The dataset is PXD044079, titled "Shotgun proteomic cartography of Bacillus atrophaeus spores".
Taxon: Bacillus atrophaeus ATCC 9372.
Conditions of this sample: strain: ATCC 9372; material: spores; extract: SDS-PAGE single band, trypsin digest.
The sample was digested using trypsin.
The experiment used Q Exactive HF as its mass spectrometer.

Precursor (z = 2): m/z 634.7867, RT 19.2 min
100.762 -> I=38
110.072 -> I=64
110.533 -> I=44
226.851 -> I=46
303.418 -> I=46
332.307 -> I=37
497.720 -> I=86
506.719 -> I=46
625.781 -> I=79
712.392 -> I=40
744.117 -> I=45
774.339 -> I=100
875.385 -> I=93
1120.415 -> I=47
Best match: AGQHTGYEYSR [probable]
Elemental formula: C54H77N17O19
Error: +0.5 ppm
Intensity explained: 58%
Bonds covered: 3 of 10
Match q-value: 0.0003
Organism: Bacillus atrophaeus
Observed mass: 1267.559 Da
Order not shown by the fragments: A1-Q3, G6-R11
Annotation: 774.34 y6, 875.39 y7, 506.72 y8^2+, 497.72 y8-18^2+, 625.78 parent-18^2+, 110.07 immonium H